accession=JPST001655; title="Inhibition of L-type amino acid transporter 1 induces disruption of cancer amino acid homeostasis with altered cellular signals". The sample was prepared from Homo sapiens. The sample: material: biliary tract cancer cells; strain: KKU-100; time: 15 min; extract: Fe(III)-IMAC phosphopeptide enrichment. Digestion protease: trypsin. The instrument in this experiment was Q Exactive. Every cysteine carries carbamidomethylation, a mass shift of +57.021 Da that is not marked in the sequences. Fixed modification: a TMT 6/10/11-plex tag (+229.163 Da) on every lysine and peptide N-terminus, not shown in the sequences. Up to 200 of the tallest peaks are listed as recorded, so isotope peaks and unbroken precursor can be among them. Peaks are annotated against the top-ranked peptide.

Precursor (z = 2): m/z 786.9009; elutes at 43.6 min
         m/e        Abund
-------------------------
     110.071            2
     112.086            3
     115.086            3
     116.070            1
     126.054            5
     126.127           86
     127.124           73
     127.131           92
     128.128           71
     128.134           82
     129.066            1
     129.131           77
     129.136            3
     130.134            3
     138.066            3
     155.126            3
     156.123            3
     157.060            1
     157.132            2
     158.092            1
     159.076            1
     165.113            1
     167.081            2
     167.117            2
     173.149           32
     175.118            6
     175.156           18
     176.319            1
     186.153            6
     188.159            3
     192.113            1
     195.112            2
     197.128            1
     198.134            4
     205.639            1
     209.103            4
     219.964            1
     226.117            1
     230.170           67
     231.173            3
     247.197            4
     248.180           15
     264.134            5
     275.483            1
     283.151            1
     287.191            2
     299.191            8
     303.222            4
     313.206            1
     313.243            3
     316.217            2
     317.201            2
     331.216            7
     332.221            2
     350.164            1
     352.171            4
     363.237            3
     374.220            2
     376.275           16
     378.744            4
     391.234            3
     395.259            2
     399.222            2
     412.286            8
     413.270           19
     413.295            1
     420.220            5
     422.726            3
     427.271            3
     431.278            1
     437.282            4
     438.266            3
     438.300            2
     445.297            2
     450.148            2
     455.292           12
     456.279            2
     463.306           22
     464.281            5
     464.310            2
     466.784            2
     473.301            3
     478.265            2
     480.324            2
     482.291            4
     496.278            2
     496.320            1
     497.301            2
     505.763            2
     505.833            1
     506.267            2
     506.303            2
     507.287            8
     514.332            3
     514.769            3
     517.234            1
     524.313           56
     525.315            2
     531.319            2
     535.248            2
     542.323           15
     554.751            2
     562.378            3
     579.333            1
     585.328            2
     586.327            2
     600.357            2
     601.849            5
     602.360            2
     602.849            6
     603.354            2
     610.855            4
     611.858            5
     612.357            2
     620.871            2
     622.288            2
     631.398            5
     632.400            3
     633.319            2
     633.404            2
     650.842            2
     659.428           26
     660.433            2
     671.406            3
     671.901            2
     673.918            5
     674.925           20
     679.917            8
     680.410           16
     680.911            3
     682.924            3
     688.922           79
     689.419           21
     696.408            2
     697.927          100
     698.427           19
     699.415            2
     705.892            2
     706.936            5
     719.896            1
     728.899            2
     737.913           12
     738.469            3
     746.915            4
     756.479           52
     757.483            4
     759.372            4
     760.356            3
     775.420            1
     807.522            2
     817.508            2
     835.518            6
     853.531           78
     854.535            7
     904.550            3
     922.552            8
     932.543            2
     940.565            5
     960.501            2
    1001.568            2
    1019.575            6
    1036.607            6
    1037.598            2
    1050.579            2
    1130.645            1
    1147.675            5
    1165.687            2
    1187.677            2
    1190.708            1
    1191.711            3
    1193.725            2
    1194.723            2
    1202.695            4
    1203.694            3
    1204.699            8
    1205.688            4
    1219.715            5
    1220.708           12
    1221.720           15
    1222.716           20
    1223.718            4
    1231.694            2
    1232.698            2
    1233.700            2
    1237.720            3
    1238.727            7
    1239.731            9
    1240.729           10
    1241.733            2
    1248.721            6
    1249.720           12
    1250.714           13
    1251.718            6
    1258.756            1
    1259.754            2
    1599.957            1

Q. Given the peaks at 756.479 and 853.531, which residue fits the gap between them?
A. The match is proline (P): gap 97.052, residue mass 97.053.

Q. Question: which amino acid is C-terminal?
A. Lysine, symbol K.

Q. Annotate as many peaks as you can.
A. 112.086 [Imm-R-NH3], 126.127 [reporter ion], 127.124 [reporter ion], 127.131 [reporter ion], 128.128 [reporter ion], 128.134 [reporter ion], 129.131 [reporter ion], 129.136 [reporter ion], 130.134 [reporter ion], 230.170 [whole tag], 231.173 [whole tag M+1], 376.275 [y1], 378.744 [y5++], 391.234 [int(PPPV)], 427.271 [y6++], 445.297 [y2-H2O], 455.292 [b2-H3PO4], 463.306 [y2], 464.310 [y2 M+1], 478.265 [int(PPPVS)], 562.378 [y3], 622.288 [b3-H3PO4], 659.428 [y4], 660.433 [y4 M+1], 737.913 [p-H3PO4++], 738.469 [y5-H2O], 756.479 [y5], 757.483 [y5 M+1], 835.518 [y6-H2O], 853.531 [y6], 854.535 [y6 M+1], 922.552 [y7-H3PO4]

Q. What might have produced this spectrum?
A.
- S(+79.97)RS(+79.97)PPPVSK (99%)